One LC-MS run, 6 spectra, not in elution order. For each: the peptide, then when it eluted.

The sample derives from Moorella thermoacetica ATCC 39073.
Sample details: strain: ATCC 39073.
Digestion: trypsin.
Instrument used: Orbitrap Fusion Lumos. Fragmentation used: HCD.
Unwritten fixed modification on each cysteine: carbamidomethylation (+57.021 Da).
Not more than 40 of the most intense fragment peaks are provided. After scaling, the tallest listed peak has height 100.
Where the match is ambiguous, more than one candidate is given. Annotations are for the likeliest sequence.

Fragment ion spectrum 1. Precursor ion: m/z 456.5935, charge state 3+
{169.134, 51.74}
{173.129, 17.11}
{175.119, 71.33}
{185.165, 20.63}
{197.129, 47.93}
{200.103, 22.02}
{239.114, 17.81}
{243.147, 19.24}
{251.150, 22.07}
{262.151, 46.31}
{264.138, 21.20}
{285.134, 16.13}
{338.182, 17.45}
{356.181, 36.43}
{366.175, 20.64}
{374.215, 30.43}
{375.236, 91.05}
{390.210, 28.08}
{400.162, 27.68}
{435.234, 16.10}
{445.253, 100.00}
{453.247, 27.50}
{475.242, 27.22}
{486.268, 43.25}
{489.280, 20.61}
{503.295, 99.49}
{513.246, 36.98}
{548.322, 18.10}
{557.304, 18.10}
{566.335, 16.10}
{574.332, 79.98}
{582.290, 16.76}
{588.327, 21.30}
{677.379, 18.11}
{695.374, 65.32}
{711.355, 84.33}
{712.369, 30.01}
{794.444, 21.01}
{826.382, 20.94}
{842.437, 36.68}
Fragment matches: y1 +R at 175.12, y2 +S at 262.15, y3 +I at 375.24, y4 +Q at 503.30, y5 +A at 574.33, b4 at 453.25, b5 +L at 566.34, b6 +E at 695.37, b7 +V at 794.44, y4-NH3 at 486.27, y4-H2O 2+ at 243.15, y5-NH3 at 557.30, b2-H2O at 197.13, b4-H2O at 435.23, b5-H2O at 548.32, b11-H2O 2+ at 588.33, internal-AQ at 200.10, internal-TH at 239.11
Assignment: LTHTLEVAQISR (0.99)
Likely co-fragmented peptide: HLSHLPVIVDPSHGTGR (4+), giving b2 at 251.15, b3 at 338.18, y4 at 390.21, b4 at 475.24, y7 at 711.36, y8 at 826.38
tR = 33.3 min

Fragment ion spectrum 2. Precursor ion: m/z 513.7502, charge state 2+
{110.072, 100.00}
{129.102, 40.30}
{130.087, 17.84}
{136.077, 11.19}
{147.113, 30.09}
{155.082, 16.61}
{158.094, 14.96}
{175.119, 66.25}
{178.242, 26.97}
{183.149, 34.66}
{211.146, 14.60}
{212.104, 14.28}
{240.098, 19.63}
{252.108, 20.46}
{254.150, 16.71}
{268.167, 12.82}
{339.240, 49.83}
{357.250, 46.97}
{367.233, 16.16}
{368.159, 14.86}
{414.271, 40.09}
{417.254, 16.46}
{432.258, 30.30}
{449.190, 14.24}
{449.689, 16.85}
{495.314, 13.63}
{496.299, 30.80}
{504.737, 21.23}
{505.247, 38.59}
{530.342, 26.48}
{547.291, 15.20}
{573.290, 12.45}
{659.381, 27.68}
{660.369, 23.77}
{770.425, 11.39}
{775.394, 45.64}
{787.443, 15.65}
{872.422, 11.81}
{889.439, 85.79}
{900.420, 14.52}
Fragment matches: y1 +R at 175.12, y4 +TVG at 432.26, y5 +D at 547.29, y6 +L at 660.37, y7 +D at 775.39, y8 +N at 889.44, b2 +HN at 252.11, y1-NH3 at 158.09, y8-NH3 at 872.42, immonium H at 110.07
Assignment: HNDLDTVGR (0.99)
tR = 15.1 min

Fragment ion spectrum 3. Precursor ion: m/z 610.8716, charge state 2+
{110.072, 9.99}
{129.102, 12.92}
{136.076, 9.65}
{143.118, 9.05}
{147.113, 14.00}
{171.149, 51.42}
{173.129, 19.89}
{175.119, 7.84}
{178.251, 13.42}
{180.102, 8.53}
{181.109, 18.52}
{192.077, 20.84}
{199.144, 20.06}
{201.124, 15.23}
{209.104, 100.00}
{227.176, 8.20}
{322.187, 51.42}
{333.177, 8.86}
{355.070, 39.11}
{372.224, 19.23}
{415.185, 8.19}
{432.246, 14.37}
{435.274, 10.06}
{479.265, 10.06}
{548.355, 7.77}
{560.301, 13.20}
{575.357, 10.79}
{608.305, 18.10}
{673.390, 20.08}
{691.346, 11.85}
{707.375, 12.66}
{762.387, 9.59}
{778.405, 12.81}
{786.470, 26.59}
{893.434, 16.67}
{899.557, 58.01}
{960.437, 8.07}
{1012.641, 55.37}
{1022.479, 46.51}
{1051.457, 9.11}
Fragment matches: y1 +K at 147.11, y3 +GE at 333.18, y4 +V at 432.25, y5 +Q at 560.30, y6 +L at 673.39, y7 +I at 786.47, y8 +I at 899.56, y9 +I at 1012.64, y10 2+ +H at 575.36, b2 +AH at 209.10, b3 +I at 322.19, b4 +I at 435.27, b5 +I at 548.36, y1-H2O at 129.10, a2 at 181.11, internal-II at 227.18, immonium H at 110.07
Assignment: AHIIILQVGEK (0.99)
tR = 44.6 min

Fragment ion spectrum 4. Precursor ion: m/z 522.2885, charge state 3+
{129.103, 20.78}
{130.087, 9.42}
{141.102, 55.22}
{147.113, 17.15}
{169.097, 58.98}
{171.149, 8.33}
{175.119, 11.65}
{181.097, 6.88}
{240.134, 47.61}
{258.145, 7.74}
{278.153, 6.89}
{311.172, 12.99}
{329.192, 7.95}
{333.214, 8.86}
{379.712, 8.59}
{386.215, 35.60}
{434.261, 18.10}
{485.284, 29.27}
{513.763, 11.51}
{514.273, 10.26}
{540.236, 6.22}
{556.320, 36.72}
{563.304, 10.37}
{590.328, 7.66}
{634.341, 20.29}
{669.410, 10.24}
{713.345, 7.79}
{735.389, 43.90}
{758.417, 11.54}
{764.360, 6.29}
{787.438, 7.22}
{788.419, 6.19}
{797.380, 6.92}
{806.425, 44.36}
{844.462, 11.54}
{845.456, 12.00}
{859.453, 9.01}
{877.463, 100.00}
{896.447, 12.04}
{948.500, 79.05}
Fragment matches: y1 +R at 175.12, y3 +PG at 329.19, y4 +G at 386.22, y5 +V at 485.28, y6 +A at 556.32, y7 +I at 669.41, b2 +EK at 258.15, b7 at 797.38, b8 +V at 896.45, b11 2+ +IAV at 590.33, b2-H2O at 240.13, b3-H2O 2+ at 169.10, internal-VGPG at 311.17
Assignment: EKPQQGEVIAVGPGR (0.99)
tR = 23.2 min

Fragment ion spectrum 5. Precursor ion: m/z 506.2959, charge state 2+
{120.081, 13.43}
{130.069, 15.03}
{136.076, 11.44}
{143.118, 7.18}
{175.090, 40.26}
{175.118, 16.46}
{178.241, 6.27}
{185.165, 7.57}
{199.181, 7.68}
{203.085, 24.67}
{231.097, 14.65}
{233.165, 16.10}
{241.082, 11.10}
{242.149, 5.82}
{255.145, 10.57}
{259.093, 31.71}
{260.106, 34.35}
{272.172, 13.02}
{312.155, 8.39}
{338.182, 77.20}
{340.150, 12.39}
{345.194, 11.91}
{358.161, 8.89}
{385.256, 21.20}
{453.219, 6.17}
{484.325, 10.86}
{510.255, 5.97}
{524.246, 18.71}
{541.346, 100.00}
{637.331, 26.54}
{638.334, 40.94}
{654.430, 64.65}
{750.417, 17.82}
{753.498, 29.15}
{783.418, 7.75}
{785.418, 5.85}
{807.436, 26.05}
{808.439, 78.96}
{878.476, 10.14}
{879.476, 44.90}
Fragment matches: y1 +R at 175.12, y2 +P at 272.17, y3 +L at 385.26, y4 +V at 484.33, y5 +G at 541.35, y6 +L at 654.43, y7 +V at 753.50, b2 +EE at 259.09, b3 +V at 358.16, y2-NH3 at 255.15, b2-H2O at 241.08, b3-H2O at 340.15, b5-H2O at 510.26, a2 at 231.10
Assignment: EEVLGVLPR (0.99)
Likely co-fragmented peptide: MAGLLADYR (2+), giving b2 at 203.09, b3 at 260.11, y2 at 338.18, y4 at 524.25, y5 at 637.33, y6 at 750.42, y7 at 807.44, y8 at 878.48
tR = 58.2 min

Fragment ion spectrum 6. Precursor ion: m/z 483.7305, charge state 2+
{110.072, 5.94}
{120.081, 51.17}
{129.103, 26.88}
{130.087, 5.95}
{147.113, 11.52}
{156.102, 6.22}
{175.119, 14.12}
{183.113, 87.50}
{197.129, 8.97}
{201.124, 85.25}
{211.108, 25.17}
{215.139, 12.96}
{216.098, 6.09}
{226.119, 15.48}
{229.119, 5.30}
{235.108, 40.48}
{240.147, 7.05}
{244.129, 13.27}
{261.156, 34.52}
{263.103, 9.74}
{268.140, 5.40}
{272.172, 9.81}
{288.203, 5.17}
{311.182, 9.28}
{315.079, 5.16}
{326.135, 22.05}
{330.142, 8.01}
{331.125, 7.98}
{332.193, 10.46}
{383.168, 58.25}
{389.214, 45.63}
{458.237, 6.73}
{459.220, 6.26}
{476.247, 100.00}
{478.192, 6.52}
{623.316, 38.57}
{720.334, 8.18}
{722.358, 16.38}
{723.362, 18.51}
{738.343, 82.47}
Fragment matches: y1 +K at 147.11, y2 +N at 261.16, y3 +A at 332.19, y4 +G at 389.21, y5 +S at 476.25, y6 +F at 623.32, y7 +D at 738.34, b2 +EV at 229.12, y1-H2O at 129.10, y1-NH3 at 130.09, y2-NH3 at 244.13, y5-H2O at 458.24, y5-NH3 at 459.22, y7-H2O at 720.33, b2-H2O at 211.11, b3-H2O at 326.14, a2 at 201.12, internal-SGA at 216.10, internal-FS at 235.11, internal-DF at 263.10, internal-SGAN at 330.14, immonium F at 120.08
Assignment: EVDFSGANK (0.99)
tR = 22.2 min